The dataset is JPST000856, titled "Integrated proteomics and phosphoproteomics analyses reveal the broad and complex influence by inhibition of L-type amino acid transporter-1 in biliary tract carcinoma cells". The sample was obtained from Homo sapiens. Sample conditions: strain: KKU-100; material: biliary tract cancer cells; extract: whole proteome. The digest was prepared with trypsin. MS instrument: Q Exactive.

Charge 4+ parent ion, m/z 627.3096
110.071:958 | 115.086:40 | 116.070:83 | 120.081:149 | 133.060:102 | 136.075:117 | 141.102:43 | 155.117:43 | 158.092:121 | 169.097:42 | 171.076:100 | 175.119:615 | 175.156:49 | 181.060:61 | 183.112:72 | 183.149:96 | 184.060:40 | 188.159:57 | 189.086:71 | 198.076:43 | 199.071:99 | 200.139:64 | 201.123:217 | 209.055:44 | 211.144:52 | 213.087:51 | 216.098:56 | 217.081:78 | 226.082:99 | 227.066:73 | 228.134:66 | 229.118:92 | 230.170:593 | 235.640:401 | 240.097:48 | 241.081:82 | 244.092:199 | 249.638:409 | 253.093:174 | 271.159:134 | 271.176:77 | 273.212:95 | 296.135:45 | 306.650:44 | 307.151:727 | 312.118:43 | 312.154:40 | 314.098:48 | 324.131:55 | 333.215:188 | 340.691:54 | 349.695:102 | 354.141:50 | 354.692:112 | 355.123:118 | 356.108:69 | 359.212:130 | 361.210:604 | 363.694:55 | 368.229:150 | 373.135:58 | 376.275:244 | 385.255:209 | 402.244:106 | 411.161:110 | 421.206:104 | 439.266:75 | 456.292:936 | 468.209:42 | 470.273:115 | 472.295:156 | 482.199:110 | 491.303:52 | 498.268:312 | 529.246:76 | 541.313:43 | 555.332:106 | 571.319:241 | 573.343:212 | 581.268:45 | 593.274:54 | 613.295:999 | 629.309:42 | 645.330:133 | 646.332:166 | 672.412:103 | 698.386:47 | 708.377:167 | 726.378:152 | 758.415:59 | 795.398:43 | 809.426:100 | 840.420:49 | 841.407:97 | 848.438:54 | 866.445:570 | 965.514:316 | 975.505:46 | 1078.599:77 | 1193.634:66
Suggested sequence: (tmt)-MHDLN(deam)TDQENLVGTHDAPIR
P(correct): 95%
Modified residues: a TMT 6/10/11-plex tag on the N-terminus and deamidation on N5 | Theoretical neutral mass: 2505.2121 Da | Mass error: -1.1 ppm | Intensity explained: 72% | Bond coverage: 16 of 19 | Order not fixed by the main ion series: T6-D7, E9-N10, P18-I19
Peak assignments: 110.071 = imm. H, 141.102 = internal-AP-CO, 158.092 = y1-NH3, 169.097 = internal-AP, 175.119 = y1, 183.149 = internal-PI-CO, 189.086 = internal-N(deam)T-CO, 199.071 = internal-N(deam)T-H2O, 200.139 = internal-NL-CO, 201.123 = internal-DL-CO, 211.144 = internal-PI, 216.098 = internal-DQ-CO, 217.081 = internal-N(deam)T, 228.134 = internal-NL, 229.118 = internal-DL, 230.170 = tag ion, 244.092 = internal-DQ, 249.638 = b2++, 253.093 = internal-HD, 271.176 = y2-NH3, 296.135 = internal-GTH, 307.151 = b3++, 324.131 = internal-HDA, 333.215 = a1, 354.141 = internal-THD, 354.692 = y6++, 355.123 = internal-DQE-H2O, 361.210 = b1, 363.694 = b4++, 368.229 = y3-NH3, 373.135 = internal-DQE, 385.255 = y3, 411.161 = internal-GTHD, 421.206 = b5++, 439.266 = y4-NH3, 456.292 = y4, 470.273 = a2, 498.268 = b2, 529.246 = b7++, 571.319 = y5, 593.274 = b8++, 613.295 = b3, 698.386 = a4, 708.377 = y6, 726.378 = b4, 809.426 = y7, 841.407 = b5, 848.438 = y8-H2O, 866.445 = y8, 965.514 = y9, 1078.599 = y10